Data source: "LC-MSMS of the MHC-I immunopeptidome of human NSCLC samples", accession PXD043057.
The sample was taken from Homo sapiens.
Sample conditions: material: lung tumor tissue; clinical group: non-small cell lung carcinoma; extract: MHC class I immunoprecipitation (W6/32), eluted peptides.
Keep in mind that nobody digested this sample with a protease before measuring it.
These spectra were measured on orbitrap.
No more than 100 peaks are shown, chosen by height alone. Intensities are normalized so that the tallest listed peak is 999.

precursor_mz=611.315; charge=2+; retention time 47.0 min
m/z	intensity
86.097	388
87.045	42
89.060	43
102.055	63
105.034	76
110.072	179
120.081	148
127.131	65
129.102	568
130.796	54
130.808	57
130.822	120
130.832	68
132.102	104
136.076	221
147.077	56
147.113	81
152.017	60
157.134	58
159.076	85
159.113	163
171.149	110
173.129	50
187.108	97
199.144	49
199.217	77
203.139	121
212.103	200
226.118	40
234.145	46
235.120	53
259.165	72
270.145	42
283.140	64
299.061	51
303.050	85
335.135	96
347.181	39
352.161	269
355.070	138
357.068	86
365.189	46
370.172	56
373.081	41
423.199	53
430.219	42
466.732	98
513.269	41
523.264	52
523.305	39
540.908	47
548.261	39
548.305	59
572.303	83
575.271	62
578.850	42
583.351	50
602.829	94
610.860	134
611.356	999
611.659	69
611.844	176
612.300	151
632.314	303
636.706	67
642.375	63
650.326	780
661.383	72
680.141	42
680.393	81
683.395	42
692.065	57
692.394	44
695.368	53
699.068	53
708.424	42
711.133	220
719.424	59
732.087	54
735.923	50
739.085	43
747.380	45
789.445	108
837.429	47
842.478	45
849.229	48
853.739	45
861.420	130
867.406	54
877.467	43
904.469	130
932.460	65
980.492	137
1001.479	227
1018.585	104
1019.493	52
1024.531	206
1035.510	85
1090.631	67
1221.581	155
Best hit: HPQTSVPNASAL (99%)
PTMs: none | Explained intensity: 27% | Bond coverage: 7 of 11 | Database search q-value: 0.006 | Organism: Homo sapiens | Neutral mass: 1220.615 Da | Order not shown by the fragments: H1-P2, Q3-V6
Assigned peaks: 650.326 -> b6, 86.097 -> immonium L/I, 632.314 -> b6-H2O, 1001.479 -> b10-H2O, 110.072 -> immonium H, 904.469 -> a9, 861.420 -> b8, 203.139 -> y2, 132.102 -> y1, 466.732 -> b9 2+, 572.303 -> y6, 932.460 -> b9, 283.140 -> internal-PNA, 370.172 -> internal-PNAS, 235.120 -> b2, 1019.493 -> b10, 365.189 -> b7-H2O 2+, 747.380 -> b7, 513.269 -> internal-PQTSV